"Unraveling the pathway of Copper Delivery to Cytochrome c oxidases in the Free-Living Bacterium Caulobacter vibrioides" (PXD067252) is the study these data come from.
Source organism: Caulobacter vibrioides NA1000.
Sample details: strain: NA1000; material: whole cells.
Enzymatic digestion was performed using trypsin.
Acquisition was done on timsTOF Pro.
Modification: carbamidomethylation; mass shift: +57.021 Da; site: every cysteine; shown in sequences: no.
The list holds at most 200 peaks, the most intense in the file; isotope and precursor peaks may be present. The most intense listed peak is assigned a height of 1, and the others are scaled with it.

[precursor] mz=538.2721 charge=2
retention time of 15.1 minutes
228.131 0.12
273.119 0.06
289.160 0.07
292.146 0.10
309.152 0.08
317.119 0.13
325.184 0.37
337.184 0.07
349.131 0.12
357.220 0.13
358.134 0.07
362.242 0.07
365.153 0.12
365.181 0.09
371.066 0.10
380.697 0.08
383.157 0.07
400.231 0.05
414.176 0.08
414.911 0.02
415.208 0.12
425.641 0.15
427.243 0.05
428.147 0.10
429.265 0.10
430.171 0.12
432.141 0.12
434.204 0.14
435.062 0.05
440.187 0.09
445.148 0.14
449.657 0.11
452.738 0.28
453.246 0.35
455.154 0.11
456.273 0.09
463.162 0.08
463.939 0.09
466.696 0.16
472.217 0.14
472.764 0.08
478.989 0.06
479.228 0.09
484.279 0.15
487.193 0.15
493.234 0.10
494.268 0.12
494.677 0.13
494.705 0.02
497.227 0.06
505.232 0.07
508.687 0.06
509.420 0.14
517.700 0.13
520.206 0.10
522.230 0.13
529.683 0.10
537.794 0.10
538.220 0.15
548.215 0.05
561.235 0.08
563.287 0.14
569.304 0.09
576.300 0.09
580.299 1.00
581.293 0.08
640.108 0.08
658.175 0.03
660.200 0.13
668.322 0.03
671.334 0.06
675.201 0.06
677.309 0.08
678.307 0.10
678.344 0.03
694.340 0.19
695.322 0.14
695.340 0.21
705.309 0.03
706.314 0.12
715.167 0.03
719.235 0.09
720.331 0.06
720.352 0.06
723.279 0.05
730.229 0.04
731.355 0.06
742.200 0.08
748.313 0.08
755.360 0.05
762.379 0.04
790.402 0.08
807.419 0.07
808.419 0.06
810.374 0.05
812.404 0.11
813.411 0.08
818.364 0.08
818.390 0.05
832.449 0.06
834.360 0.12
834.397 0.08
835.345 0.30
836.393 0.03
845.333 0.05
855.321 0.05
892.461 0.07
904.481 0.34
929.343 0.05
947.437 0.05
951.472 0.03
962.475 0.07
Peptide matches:
#1 GNPLNPNGHR (very likely, 90%)
Modifications: none | Molecular formula: C44H70N18O14 | Intensity explained: 19% | Bonds covered: 4 of 9 | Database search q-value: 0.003 | Species: Caulobacter vibrioides | Measured neutral mass: 1074.530 Da
Fragment matches: 580.299 -> y5, 904.481 -> y8, 452.738 -> y8 2+, 694.340 -> y6, 479.228 -> b5-NH3, 365.181 -> b4-NH3, 790.402 -> y7-NH3, 677.309 -> y6-NH3, 807.419 -> y7, 808.419 -> y7 iso1